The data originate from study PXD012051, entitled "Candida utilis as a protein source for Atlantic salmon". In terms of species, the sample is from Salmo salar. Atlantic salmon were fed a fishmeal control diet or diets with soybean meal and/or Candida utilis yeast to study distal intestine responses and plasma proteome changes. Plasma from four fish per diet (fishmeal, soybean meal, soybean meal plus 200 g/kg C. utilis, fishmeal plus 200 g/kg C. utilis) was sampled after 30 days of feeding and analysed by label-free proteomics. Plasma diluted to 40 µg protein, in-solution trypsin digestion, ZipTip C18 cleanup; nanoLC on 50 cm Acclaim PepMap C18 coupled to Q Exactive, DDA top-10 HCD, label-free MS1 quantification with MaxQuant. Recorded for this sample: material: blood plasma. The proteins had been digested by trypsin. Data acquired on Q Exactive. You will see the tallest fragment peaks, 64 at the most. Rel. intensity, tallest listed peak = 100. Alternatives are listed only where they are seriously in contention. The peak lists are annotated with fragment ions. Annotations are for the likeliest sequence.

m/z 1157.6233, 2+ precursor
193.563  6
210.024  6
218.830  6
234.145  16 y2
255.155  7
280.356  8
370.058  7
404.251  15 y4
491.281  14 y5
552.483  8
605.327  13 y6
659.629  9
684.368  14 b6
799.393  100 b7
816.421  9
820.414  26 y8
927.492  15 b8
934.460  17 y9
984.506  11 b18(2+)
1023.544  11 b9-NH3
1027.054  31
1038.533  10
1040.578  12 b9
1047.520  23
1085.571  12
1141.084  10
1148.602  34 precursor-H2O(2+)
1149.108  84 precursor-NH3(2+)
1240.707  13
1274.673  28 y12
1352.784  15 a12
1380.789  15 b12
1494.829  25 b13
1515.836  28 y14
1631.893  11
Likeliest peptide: VRGELEDKINLLNSQNSGISK
Assignment confidence: 99%
Close rivals: none
Calculated mass: 2313.2288 Da | Share of listed intensity explained: 74% | Bond coverage: 11 of 20 | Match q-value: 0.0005 | Protein's organism: Salmo salar | Observed mass: 2313.232 Da | Residues whose order the peaks leave open: V1-E6, N10-L12, S14-Q15, S20-K21